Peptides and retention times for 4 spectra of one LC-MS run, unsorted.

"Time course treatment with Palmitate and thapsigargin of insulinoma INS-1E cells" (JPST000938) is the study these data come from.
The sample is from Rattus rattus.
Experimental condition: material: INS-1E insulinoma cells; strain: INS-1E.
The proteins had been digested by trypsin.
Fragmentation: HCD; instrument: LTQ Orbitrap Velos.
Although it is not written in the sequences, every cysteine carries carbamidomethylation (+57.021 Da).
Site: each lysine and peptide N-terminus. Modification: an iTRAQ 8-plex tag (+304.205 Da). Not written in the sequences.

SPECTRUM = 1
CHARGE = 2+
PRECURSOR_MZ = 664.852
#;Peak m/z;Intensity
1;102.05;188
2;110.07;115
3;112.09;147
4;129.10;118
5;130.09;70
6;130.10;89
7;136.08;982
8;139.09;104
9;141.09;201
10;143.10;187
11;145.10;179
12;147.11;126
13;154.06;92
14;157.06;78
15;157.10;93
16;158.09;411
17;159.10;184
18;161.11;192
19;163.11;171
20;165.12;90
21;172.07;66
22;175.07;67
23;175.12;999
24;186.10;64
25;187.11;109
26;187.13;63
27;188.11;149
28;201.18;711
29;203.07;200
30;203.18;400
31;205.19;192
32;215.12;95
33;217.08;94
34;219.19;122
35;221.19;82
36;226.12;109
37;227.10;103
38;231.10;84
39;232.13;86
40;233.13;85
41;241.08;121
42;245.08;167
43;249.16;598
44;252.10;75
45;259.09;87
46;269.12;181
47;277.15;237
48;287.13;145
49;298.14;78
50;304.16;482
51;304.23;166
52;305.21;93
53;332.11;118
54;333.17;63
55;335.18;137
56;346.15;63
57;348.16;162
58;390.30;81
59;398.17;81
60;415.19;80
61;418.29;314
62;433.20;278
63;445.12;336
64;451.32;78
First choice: LYLSDEER - near certain
Peak assignments:
y1: 175.12
y2: 304.16
y3: 433.20
b1: 418.29
y1-NH3: 158.09
y2-NH3: 287.13
y3-H2O: 415.19
a1: 390.30
internal-SDE: 332.11
Imm-E: 102.05
Imm-R-NH3: 112.09
Imm-Y: 136.08
intact tag: 305.21
Eluted at 40.1 min

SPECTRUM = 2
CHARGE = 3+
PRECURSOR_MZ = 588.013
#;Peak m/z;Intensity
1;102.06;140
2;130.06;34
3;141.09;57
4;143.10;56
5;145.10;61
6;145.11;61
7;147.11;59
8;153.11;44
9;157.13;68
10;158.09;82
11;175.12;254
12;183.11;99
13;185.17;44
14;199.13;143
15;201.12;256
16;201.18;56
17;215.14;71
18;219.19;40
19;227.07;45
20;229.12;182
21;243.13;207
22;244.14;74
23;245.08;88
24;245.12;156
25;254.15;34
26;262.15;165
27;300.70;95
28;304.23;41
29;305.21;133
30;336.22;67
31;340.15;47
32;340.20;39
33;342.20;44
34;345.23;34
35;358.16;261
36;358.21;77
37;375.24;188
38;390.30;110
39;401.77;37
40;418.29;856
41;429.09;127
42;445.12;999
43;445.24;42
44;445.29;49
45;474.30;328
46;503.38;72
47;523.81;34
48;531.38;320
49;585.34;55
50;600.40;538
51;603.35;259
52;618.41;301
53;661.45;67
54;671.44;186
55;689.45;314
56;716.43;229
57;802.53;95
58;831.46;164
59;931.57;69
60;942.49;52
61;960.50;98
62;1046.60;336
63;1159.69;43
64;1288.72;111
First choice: LLSALEDLEVLSR - near certain
Peak assignments:
y1: 175.12
y2: 262.15
y3: 375.24
y4: 474.30
y5: 603.35
y6: 716.43
y7: 831.46
y8: 960.50
b1: 418.29
b2: 531.38
b3: 618.41
b4: 689.45
b5: 802.53
b6: 931.57
b7: 1046.60
b8: 1159.69
b9: 1288.72
y1-NH3: 158.09
y2-H2O: 244.14
y2-NH3: 245.12
y3-NH3: 358.21
y5-H2O: 585.34
y8-H2O: 942.49
b3-H2O: 600.40
b4-H2O: 671.44
a1: 390.30
a2: 503.38
a4: 661.45
internal-LS-H2O: 183.11
internal-LS: 201.12
internal-LE-CO: 215.14
internal-ED-H2O: 227.07
internal-DL: 229.12
internal-LE: 243.13
internal-ED: 245.08
internal-LED-H2O: 340.15
internal-LEV: 342.20
internal-LED: 358.16
Imm-E: 102.06
intact tag: 305.21
Eluted at 74.0 min

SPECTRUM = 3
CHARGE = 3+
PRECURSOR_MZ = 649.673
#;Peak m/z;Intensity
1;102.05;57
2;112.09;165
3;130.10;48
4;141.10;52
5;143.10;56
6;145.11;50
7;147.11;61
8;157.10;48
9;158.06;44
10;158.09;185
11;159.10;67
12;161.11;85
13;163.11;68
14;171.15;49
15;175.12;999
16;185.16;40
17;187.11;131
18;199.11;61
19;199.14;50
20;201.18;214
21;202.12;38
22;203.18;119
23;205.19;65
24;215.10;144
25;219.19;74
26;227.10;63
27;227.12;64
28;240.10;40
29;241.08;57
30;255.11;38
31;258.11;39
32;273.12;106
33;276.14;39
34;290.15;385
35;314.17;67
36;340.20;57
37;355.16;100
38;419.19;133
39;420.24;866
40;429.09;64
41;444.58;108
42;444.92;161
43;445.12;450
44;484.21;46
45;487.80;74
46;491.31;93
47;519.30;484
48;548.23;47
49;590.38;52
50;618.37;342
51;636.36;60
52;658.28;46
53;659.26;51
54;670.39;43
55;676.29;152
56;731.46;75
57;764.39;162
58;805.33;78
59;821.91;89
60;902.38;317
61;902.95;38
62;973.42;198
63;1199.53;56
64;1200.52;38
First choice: DVVLSRAPEQEEDR - near certain
Peak assignments:
y1: 175.12
y2: 290.15
y3: 419.19
y4: 548.23
y5: 676.29
y6: 805.33
y7: 902.38
y8: 973.42
y13 2+: 764.39
b1: 420.24
b2: 519.30
b3: 618.37
b4: 731.46
b6 2+: 487.80
b9 2+: 636.36
y1-NH3: 158.09
y2-NH3: 273.12
y5-H2O: 658.28
y5-NH3: 659.26
y10-NH3: 1199.53
a2: 491.31
a3: 590.38
internal-VV-CO: 171.15
internal-PE-CO: 199.11
internal-VV: 199.14
internal-PE: 227.10
internal-EQ-H2O: 240.10
internal-EQ: 258.11
internal-PEQ: 355.16
internal-PEQE: 484.21
Imm-E: 102.05
Imm-R-NH3: 112.09
y10-NH3 isotope: 1200.52
Eluted at 33.2 min

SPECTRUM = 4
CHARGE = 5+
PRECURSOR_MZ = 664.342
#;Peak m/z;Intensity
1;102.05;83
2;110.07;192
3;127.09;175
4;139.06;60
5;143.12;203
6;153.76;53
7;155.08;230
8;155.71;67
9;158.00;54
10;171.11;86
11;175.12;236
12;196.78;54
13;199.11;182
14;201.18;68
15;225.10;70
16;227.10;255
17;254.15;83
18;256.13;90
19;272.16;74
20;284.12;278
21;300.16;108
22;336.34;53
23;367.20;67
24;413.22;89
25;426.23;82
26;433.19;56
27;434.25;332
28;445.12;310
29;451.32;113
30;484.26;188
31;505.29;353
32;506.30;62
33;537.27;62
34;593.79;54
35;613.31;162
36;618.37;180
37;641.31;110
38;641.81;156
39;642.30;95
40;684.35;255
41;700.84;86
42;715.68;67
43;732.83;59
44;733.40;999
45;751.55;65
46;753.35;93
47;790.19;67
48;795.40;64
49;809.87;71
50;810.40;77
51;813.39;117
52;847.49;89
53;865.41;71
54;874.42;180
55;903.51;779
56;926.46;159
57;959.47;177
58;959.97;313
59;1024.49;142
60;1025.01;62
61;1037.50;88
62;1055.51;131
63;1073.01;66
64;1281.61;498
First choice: EALDLGITGPEGIEISHPEELEAEATHR - near certain
Peak assignments:
y1: 175.12
y3: 413.22
y4: 484.26
y5: 613.31
y6: 684.35
y7: 813.39
y8: 926.46
y9: 1055.51
y11: 1281.61
y11 2+: 641.31
y13 2+: 753.35
y15 2+: 874.42
y17 2+: 959.47
b1: 434.25
b2: 505.29
b3: 618.37
b4: 733.40
b6: 903.51
y9-H2O: 1037.50
y12-H2O 2+: 700.84
y15-H2O 2+: 865.41
internal-GP-CO: 127.09
internal-LG-CO: 143.12
internal-GP: 155.08
internal-LG: 171.11
internal-PE-CO: 199.11
internal-SH: 225.10
internal-PE: 227.10
internal-GIT-H2O: 254.15
internal-TGP: 256.13
internal-GIT: 272.16
internal-GPE: 284.12
internal-ALD: 300.16
Imm-E: 102.05
Imm-H: 110.07
y11 2+ isotope: 641.81
y17 2+ isotope: 959.97
Eluted at 53.9 min